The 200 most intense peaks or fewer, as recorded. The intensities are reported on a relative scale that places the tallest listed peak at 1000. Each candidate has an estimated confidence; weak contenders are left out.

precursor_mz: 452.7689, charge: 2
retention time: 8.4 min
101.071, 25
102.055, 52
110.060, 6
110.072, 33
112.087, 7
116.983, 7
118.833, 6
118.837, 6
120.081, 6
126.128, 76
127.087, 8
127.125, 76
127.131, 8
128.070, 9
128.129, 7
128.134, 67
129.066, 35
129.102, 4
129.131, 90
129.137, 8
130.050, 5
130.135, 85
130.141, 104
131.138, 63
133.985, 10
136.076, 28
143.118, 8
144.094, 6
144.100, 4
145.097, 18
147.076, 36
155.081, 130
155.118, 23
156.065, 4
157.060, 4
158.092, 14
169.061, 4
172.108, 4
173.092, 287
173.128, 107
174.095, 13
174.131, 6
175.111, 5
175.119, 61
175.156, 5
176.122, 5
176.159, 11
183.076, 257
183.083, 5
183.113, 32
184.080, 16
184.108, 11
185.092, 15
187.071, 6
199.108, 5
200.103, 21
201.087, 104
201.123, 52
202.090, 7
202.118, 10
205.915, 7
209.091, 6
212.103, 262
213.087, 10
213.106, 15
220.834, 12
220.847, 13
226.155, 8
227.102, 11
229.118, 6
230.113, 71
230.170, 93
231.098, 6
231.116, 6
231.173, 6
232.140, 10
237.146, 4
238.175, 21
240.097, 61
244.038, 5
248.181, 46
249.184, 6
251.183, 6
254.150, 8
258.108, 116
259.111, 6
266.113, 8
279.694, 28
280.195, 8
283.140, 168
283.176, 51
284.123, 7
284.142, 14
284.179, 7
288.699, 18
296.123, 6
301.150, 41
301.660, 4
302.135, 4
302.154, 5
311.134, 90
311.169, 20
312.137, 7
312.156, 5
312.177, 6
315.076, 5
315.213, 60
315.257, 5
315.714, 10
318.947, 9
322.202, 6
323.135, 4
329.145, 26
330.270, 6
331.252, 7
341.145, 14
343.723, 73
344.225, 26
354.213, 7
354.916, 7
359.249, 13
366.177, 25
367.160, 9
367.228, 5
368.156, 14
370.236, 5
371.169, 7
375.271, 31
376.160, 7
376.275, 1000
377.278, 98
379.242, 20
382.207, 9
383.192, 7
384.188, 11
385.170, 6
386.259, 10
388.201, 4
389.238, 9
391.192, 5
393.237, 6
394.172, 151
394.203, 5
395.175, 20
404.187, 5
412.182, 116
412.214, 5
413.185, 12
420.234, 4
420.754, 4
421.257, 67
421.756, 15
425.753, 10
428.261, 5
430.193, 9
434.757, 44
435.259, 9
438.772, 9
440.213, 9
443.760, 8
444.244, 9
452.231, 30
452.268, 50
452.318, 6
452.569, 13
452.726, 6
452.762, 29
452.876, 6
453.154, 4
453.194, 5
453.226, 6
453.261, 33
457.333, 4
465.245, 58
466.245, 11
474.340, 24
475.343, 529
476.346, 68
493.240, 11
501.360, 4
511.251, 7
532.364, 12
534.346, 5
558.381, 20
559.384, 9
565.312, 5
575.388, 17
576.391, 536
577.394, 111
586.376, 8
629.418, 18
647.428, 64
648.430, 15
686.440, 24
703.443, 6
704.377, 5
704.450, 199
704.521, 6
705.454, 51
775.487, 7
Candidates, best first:
1) EAGATVK[TMT6plex] - 0.98
Mods: a TMT 6/10/11-plex tag on K7; Elemental formula: C36[13C]4H70N9[15N]O13; Error: +0.5 ppm; Matched intensity: 69%; Bonds covered: 6 of 6; Source protein: Protease (DQK91_14170, A0A6P1ZHW7); Stretches of unproven order: none
Interpreted peaks:
101.071,int AG-CO
102.055,a1
126.128,reporter
127.125,reporter
127.131,reporter
128.129,reporter
128.134,reporter
129.066,int AG
129.131,reporter
129.137,reporter
130.135,reporter
130.141,reporter
131.138,reporter
173.092,a2
173.128,int TV-CO
174.095,a2 iso1
174.131,int TV-CO iso1
183.076,b2-H2O
183.113,int TV-H2O
184.080,b2-H2O iso1
200.103,int AGA
201.087,b2
201.123,int TV
202.090,b2 iso1
230.113,a3
230.170,intact tag
231.116,a3 iso1
231.173,intact tag iso1
240.097,b3-H2O
258.108,b3
259.111,b3 iso1
301.150,a4
302.154,a4 iso1
311.134,b4-H2O
312.137,b4-H2O iso1
315.213,y4-H2O++
315.714,y4-H2O++ iso1
329.145,b4
343.723,y5-H2O++
344.225,y5-H2O++ iso1
359.249,y1-NH3
376.275,y1
377.278,y1 iso1
379.242,y6-H2O++
412.182,b5-H2O
413.185,b5-H2O iso1
430.193,b5
443.760,parent-H2O++
457.333,y2-H2O
475.343,y2
476.346,y2 iso1
511.251,b6-H2O
558.381,y3-H2O
559.384,y3-H2O iso1
576.391,y3
577.394,y3 iso1
629.418,y4-H2O
647.428,y4
648.430,y4 iso1
686.440,y5-H2O
704.450,y5
705.454,y5 iso1
775.487,y6

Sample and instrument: Material from Oceanidesulfovibrio marinus was analysed. The sample: run type: fraction series; strain: CS1; material: cells. Digestion protease: trypsin. Spectra were recorded on Q Exactive Plus using HCD fragmentation.